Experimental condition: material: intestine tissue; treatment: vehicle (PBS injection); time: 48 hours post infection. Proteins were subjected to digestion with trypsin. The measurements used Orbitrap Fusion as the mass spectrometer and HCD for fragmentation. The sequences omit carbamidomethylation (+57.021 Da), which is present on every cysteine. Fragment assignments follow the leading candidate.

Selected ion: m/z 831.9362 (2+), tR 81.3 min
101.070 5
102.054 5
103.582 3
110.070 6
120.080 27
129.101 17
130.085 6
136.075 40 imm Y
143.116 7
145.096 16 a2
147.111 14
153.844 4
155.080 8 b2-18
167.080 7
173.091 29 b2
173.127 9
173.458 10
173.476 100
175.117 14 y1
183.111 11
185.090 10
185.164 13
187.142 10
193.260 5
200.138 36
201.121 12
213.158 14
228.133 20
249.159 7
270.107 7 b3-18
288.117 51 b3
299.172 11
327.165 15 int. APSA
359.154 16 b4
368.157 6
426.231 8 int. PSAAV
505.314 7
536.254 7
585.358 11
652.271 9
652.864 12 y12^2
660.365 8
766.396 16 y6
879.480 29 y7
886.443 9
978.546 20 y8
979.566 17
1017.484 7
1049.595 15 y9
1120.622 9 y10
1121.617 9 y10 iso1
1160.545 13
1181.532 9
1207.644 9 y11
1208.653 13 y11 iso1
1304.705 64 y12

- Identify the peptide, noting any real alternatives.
  TADAPSAAVLTVYLDR
Estimated confidence: 0.99

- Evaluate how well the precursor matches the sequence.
  Theory gives m/z 831.9385; the error is then -2.8 ppm.

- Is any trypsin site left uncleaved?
  No, none.